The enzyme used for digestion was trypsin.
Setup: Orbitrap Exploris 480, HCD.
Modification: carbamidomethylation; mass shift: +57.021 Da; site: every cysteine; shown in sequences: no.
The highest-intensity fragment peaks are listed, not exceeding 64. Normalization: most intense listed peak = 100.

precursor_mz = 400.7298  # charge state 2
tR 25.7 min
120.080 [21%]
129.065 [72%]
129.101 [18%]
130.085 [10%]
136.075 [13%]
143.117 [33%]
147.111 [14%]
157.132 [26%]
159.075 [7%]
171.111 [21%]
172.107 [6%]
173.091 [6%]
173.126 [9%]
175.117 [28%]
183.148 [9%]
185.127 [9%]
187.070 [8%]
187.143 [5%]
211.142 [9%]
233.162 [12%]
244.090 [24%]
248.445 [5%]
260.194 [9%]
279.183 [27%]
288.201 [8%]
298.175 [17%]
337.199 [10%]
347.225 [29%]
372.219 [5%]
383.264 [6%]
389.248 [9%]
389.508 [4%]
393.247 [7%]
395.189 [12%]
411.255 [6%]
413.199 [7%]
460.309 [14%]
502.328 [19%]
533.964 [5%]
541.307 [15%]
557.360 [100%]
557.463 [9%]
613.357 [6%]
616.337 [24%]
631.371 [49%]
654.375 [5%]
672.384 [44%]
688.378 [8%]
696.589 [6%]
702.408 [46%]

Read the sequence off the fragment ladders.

Since the precursor at m/z 400.7298 has charge 2+, its neutral mass is 799.445 Da.

y series, C-terminal residue first, counted from water plus a proton (19.018):
y1 147.111: +128.093 = K
y2 260.194: +113.083 = L/I
y3 347.225: +87.031 = S
y4 460.309: +113.084 = L/I
y5 557.360: +97.051 = P
y6 672.384: +115.024 = D
The gap from the last y ion to the whole peptide (MH+) is 128.07, which corresponds to a gap that could be Q, or A + G

Here is the b series, read from the N-terminus and starting from a proton (1.007):
b? 129.065: +128.058 = a gap that could be Q, or A + G
b? 244.090: +115.025 = D

Sequence with mass gaps: <128.058>DPLSLK. Any L could be I.

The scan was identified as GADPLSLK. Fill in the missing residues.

- GA: calculated 128.059, observed 128.058
Whole peptide: calculated 799.444 Da, measured 799.445.

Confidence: 99%
Fragment ions: 147.111 [y1], 260.194 [y2], 347.225 [y3], 460.309 [y4], 557.360 [y5], 279.183 [y5^2], 672.384 [y6], 372.219 [y7^2], 129.065 [b2], 244.090 [b3], 129.101 [y1-H2O], 130.085 [y1-NH3], 654.375 [y6-H2O], 159.075 [int. AD-CO], 183.148 [int. PL-CO], 187.070 [int. AD], 211.142 [int. PL], 298.175 [int. PLS], 411.255 [int. PLSL], 413.199 [int. DPLS]